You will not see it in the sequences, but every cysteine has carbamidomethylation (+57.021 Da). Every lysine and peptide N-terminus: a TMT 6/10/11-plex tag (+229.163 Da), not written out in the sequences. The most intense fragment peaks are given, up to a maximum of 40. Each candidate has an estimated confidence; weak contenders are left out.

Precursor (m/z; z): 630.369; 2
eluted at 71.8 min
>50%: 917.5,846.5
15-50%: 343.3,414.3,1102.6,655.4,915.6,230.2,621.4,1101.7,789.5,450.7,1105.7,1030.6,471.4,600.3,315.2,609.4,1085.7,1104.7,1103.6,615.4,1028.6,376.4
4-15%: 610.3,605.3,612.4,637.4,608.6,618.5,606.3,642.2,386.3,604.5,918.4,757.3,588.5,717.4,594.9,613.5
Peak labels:
315.2  a1+
343.3  b1+
386.3  a2+
414.3  b2+
471.4  b3+
588.5  y5-NH3+
605.3  y5+
621.4  prec-H2O++
637.4  b5-H2O+
655.4  b5+
789.5  y7+
846.5  y8+
915.6  b7+
917.5  y9+
918.4  y9+ isotope
1028.6  b8+
1085.7  b9+
Top hit: LAGPSPYLGR
Reliability: 0.99
Theoretical neutral mass: 1258.7237 Da; Share of listed intensity explained: 57%; Backbone bonds with an ion: 7 of 9; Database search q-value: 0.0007; Protein: Endonuclease/exonuclease/phosphatase family domain-containing protein 1 (EEPD1, Q7L9B9); Protein's organism: Homo sapiens; Neutral mass: 1258.723 Da

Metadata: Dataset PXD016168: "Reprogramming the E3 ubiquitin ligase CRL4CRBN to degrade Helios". The biological material was derived from Homo sapiens. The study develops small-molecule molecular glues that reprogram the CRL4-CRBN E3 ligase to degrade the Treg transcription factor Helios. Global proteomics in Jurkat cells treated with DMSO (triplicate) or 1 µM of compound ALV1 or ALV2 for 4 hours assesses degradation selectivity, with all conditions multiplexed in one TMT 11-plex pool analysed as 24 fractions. Conditions of this sample: run type: fraction series; strain: Jurkat; material: cells; health: T-cell acute lymphoblastic leukemia cell line; time: 4 hours; tmt channels: vehicle (DMSO) x3, ALV1 1 µM, ALV2 1 µM; fraction: 24. Protease for the digest: trypsin. Setup: Orbitrap Fusion Lumos, CID. Fragment m/z values are accurate only to about 0.5.